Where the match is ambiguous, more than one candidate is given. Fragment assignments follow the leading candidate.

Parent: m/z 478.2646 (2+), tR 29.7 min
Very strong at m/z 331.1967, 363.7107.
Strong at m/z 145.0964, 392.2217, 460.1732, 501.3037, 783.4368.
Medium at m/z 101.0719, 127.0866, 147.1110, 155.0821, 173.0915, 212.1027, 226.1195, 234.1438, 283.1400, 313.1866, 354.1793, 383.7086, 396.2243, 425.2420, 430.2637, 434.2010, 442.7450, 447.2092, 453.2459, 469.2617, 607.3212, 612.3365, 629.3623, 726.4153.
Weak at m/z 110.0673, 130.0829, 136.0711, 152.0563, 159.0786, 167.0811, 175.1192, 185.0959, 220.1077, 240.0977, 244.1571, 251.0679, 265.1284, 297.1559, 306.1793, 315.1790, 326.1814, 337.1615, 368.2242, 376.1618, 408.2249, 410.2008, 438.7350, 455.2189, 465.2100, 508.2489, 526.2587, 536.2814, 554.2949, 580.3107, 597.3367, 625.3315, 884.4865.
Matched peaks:
147.1110: y1 +K
234.1438: y2 +S
331.1967: y3 +P
430.2637: y4 +V
501.3037: y5 +A
629.3623: y6 +Q
315.1790: y6++
726.4153: y7 +P
363.7107: y7++
783.4368: y8 +G
392.2217: y8++
884.4865: y9 +T
442.7450: y9++
173.0915: b2 +AT
455.2189: b5 +GPQ
526.2587: b6 +A
625.3315: b7 +V
313.1866: y3-H2O
612.3365: y6-NH3
306.1793: y6-H2O++
383.7086: y8-NH3++
155.0821: b2-H2O
212.1027: b3-H2O
508.2489: b6-H2O
607.3212: b7-H2O
145.0964: a2
597.3367: a7
469.2617: p-H2O++
226.1195: int PQ
283.1400: int GPQ
297.1559: int PQA
354.1793: int GPQA
396.2243: int PQAV
580.3107: int PQAVPS
101.0719: Q immonium
Possible identities:
- ATGPQAVPSK [near certain, 99%]
Modified residues: none
Calculated mass: 954.5134 Da
Mass error: +1.3 ppm
Cleavages seen: 9 of 9
Protein: Peptidase_M13_N domain-containing protein (HPBE_LOCUS7969, A0A3P7XJ53)
Observed mass: 954.515 Da
Order not shown by the fragments: none

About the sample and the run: Sample from Heligmosomoides polygyrus bakeri. Sample conditions: material: excretory-secretory products; time: L4 stage (6 days post infection). Digested with trypsin. Spectra from LTQ Orbitrap Elite.